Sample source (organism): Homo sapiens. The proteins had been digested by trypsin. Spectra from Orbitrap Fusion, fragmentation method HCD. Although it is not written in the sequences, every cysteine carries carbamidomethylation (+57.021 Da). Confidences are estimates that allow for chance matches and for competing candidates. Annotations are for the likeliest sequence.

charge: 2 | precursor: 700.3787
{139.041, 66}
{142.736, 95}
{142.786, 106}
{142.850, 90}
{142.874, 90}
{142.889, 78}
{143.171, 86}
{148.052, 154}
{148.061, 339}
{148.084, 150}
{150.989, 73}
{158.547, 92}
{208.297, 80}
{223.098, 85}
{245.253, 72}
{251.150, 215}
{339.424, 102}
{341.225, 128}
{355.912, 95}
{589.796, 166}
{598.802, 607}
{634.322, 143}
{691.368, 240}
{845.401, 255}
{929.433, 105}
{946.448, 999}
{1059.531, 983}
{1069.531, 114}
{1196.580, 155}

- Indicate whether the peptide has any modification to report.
  Yes, modified as follows: a SILAC label on K1 and a heavy SILAC label on R11.

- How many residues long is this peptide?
  The peptide has 11 residues.

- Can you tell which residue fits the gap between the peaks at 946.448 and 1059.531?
  A difference of 113.083 is observed; it matches leucine or isoleucine (L/I), residue mass 113.084.

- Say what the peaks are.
  845.40 [y6], 946.45 [y7], 1059.53 [y8], 1196.58 [y9], 598.80 [y9²⁺], 634.32 [y10²⁺], 341.23 [b3], 929.43 [y7-NH3], 589.80 [y9-H2O²⁺], 691.37 [precursor-H2O²⁺], 251.15 [int HL]

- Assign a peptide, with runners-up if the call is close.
  K[+4.0251]AHLTNQYMQR[+6.0201], 99%

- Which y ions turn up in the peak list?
  y6, y7, y8, y9 and y10.

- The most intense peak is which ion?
  The peak at m/z 946.448 is assigned to y7, which represents the last 7 residues (TNQYMQR), charge 1+.